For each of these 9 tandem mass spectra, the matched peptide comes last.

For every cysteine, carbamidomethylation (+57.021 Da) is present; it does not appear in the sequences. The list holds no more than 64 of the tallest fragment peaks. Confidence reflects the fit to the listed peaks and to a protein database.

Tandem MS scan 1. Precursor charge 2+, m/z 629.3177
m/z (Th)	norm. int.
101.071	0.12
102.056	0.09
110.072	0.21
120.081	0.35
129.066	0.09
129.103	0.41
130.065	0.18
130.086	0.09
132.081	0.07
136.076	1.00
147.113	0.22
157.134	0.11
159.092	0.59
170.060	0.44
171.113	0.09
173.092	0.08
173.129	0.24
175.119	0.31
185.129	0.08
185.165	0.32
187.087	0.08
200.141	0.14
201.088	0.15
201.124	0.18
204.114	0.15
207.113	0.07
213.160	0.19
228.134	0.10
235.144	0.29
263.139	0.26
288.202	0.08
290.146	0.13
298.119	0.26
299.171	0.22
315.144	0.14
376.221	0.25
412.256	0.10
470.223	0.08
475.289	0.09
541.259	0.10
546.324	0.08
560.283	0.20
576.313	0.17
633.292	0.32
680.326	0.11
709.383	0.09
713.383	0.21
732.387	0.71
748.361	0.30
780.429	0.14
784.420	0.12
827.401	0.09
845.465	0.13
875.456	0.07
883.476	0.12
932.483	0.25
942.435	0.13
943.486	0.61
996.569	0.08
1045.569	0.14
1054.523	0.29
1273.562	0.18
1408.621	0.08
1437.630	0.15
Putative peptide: WQYAYAVAGTK
Probability: 0.99
Fragment ions: Q immonium at 101.07, y1-H2O at 129.10, y1-NH3 at 130.09, Y immonium at 136.08, y1 at 147.11, W immonium at 159.09, int(VAG) at 228.13, b2-NH3 at 298.12, int(AVAG) at 299.17, b2 at 315.14, y4 at 376.22, y5 at 475.29, y6 at 546.32, y7 at 709.38, y8 at 780.43, y9 at 943.49, y10-NH3 at 1054.52

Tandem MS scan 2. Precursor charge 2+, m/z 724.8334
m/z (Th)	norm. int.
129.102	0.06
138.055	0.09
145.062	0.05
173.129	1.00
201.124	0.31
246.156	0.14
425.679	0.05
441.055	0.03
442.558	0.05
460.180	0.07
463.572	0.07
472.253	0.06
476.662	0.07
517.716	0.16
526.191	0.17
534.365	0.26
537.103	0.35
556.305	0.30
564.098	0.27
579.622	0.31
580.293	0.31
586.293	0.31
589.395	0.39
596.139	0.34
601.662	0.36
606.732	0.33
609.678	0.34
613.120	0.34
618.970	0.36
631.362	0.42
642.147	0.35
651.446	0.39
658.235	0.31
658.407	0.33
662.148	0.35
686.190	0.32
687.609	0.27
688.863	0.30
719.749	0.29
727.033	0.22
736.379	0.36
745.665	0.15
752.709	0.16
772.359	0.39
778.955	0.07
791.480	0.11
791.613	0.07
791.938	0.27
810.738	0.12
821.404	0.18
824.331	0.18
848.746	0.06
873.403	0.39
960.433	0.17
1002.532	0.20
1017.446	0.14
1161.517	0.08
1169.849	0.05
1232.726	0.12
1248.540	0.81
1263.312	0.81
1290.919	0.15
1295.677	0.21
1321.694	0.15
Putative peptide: TVSGSGSTGEGGPEAR
Probability: 0.99
Fragment ions: a2 at 173.13, b2 at 201.12, y2 at 246.16, y4 at 472.25, y6 at 586.29, y8 at 772.36, y9 at 873.40, y10 at 960.43, y11 at 1017.45, y13 at 1161.52, y14 at 1248.54

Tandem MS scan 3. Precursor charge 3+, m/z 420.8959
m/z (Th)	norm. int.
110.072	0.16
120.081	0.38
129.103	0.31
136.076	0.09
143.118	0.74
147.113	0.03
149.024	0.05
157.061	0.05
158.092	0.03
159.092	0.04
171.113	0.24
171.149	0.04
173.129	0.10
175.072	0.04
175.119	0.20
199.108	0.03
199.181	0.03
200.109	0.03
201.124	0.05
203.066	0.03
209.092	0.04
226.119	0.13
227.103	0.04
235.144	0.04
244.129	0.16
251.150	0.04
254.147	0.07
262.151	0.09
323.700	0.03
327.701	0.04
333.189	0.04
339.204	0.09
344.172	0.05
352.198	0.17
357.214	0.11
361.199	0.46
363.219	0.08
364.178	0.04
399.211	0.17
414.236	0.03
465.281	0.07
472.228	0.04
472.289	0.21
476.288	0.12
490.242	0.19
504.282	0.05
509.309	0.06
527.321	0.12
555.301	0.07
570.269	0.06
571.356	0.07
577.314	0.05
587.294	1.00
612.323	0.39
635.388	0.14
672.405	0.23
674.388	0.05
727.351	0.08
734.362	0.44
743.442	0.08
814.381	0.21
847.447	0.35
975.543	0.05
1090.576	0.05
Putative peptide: AVDKLFPEWR
Probability: 0.99
Fragment ions: F immonium at 120.08, a2 at 143.12, y1-NH3 at 158.09, W immonium at 159.09, b2 at 171.11, y1 at 175.12, b4-NH3++ at 199.11, int(PE-H2O) at 209.09, int(PE) at 227.10, int(DK) at 244.13, y2-NH3 at 344.17, int(DKL) at 357.21, y2 at 361.20, b4 at 414.24, y3-H2O at 472.23, y3 at 490.24, int(DKLF) at 504.28, b5-H2O at 509.31, b5 at 527.32, y4-NH3 at 570.27, y4 at 587.29, b6 at 674.39, y5 at 734.36, y6 at 847.45, y7 at 975.54, y8 at 1090.58

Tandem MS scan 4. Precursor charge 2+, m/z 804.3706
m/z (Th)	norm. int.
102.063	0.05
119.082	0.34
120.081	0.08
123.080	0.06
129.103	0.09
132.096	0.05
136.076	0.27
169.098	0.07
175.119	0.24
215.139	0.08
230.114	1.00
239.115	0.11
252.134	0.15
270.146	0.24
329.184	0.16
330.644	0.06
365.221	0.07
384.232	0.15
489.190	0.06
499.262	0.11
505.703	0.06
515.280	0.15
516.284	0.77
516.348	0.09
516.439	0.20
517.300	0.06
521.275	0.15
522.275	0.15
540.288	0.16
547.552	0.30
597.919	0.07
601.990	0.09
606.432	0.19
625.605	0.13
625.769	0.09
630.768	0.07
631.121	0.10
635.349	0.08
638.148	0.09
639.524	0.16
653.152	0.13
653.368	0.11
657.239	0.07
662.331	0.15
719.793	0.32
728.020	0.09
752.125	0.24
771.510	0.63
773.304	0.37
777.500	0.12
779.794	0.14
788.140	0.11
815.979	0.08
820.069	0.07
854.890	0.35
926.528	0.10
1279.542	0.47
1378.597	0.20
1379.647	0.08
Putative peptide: TQVSTDNAEDVCLR
Probability: 0.90
Fragment ions: y1 at 175.12, b2 at 230.11, b3 at 329.18, y5 at 662.33, y11 at 1279.54

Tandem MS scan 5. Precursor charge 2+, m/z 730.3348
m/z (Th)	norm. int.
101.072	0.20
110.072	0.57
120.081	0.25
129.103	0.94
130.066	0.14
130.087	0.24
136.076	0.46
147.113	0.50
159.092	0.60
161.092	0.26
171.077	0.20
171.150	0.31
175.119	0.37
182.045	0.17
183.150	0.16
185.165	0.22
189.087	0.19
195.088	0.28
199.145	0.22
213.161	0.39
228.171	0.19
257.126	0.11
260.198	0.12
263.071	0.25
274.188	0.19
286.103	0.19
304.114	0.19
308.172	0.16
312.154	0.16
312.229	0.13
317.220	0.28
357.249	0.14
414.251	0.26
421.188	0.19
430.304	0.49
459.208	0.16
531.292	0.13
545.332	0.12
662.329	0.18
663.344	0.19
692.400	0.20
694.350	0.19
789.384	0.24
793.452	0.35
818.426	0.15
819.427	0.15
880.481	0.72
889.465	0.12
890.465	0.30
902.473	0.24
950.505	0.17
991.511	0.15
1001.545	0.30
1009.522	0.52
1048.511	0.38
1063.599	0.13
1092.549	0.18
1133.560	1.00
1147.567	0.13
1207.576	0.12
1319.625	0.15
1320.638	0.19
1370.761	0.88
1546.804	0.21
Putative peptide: TSDM(ox)ESTFDLGLK
Probability: 0.99
Fragment ions: F immonium at 120.08, y1-H2O at 129.10, y1-NH3 at 130.09, y1 at 147.11, a2 at 161.09, b2-H2O at 171.08, b2 at 189.09, y2 at 260.20, b3-H2O at 286.10, b3 at 304.11, y3 at 317.22, y4 at 430.30, y5 at 545.33, y6 at 692.40, y7 at 793.45, y8 at 880.48, y9-H2O at 991.51, y9 at 1009.52

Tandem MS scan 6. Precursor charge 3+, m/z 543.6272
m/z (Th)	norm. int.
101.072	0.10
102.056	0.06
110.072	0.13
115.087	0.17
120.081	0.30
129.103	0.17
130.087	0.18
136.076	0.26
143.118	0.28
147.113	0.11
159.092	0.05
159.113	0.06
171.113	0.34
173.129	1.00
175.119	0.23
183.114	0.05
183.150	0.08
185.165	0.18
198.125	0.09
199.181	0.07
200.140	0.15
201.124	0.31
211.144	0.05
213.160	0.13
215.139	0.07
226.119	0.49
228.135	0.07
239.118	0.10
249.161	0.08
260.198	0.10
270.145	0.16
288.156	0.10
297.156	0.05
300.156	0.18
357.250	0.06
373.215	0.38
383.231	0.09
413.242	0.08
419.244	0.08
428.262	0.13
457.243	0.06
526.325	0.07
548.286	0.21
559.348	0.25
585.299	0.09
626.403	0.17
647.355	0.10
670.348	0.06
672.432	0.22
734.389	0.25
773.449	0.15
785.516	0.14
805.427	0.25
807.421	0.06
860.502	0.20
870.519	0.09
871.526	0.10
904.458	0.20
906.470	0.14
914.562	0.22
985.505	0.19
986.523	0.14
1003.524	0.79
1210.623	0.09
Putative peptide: SLSLPQPTASVEMLR
Probability: 0.99
Fragment ions: Q immonium at 101.07, E immonium at 102.06, a2 at 173.13, y1 at 175.12, b2-H2O at 183.11, b2 at 201.12, b3-H2O at 270.15, b3 at 288.16, b4-H2O at 383.23, y3 at 419.24, y4 at 548.29, y5 at 647.36, y6 at 734.39, y7 at 805.43, b8-NH3 at 807.42, y8 at 906.47, y9-H2O at 985.51, y9 at 1003.52, b12 at 1210.62

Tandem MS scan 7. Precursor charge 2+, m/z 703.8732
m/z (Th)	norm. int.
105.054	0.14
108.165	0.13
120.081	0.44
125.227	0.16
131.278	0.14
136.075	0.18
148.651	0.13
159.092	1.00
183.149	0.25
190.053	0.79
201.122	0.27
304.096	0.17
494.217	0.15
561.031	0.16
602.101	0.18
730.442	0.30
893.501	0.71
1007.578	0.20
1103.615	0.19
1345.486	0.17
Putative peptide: (ac)-M(ox)NPIYTLVELR
Probability: 0.90
Fragment ions: Y immonium at 136.08, b1 at 190.05, b2 at 304.10, y6 at 730.44, y7 at 893.50

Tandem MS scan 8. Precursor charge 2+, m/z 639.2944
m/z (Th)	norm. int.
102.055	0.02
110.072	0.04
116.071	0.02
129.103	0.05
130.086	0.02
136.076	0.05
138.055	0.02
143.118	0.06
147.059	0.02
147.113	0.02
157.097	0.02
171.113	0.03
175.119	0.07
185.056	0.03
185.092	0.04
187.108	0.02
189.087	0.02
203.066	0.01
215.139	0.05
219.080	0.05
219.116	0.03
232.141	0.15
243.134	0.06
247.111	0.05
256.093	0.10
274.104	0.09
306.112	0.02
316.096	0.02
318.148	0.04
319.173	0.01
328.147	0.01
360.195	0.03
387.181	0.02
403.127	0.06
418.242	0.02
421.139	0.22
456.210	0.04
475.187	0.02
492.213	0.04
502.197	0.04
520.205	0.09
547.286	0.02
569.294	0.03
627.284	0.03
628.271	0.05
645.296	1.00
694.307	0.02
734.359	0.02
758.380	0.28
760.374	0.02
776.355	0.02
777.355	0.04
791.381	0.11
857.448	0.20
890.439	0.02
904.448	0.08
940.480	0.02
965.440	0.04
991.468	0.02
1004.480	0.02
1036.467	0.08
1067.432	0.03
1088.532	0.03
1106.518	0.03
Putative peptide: DSAM(ox)VIPSNDGR
Probability: 0.99
Fragment ions: int(PS-CO) at 157.10, y1 at 175.12, b2-H2O at 185.06, int(PS) at 185.09, b2 at 203.07, int(AM(ox)) at 219.08, int(M(ox)V-CO) at 219.12, y2 at 232.14, int(M(ox)V) at 247.11, b3-H2O at 256.09, b3 at 274.10, int(SAM(ox)) at 306.11, int(AM(ox)V) at 318.15, int(M(ox)VI) at 360.20, b4-H2O at 403.13, b4 at 421.14, b5-CH4SO at 456.21, a5 at 492.21, b5-H2O at 502.20, b5 at 520.21, b6-CH4SO at 569.29, y6-H2O at 627.28, y6-NH3 at 628.27, y6 at 645.30, y7 at 758.38, y8 at 857.45, y9-CH4SO at 940.48, y9 at 1004.48

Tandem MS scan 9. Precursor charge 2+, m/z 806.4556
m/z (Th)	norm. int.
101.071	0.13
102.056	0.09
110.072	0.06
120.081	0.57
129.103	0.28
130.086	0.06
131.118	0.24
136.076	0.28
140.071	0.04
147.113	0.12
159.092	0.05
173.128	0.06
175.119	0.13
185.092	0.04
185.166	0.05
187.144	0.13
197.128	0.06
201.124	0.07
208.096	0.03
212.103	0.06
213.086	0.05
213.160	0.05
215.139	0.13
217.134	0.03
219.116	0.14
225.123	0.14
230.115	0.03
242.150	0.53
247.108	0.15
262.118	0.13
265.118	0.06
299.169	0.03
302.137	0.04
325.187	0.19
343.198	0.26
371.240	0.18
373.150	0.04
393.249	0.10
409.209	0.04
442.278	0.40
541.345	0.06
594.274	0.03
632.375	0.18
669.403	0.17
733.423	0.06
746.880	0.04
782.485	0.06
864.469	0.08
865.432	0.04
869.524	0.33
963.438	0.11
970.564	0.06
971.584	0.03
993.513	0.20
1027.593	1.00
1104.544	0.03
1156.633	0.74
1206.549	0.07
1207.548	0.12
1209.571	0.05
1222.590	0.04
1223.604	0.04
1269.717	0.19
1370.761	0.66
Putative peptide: LQTLEGTSIQVAPVR
Probability: 0.99
Fragment ions: Q immonium at 101.07, E immonium at 102.06, int(SI-CO) at 173.13, y1 at 175.12, int(TL-CO) at 187.14, int(PV) at 197.13, int(SI) at 201.12, int(QT-H2O) at 212.10, int(TL) at 215.14, b2-NH3 at 225.12, int(QT) at 230.12, b2 at 242.15, int(QVA) at 299.17, b3-H2O at 325.19, b3 at 343.20, y3 at 371.24, y4 at 442.28, y5 at 541.35, y6 at 669.40, y7 at 782.49, y8 at 869.52, y9 at 970.56, y10 at 1027.59, y11 at 1156.63, y12 at 1269.72, y13 at 1370.76

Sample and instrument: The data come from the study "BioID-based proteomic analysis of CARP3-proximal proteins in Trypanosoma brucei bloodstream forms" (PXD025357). The sample under study is from Trypanosoma brucei. The digesting enzyme was trypsin. The spectra were recorded on Q Exactive. Fragment peaks have been charge-reduced to 1+ wherever their charge could be determined.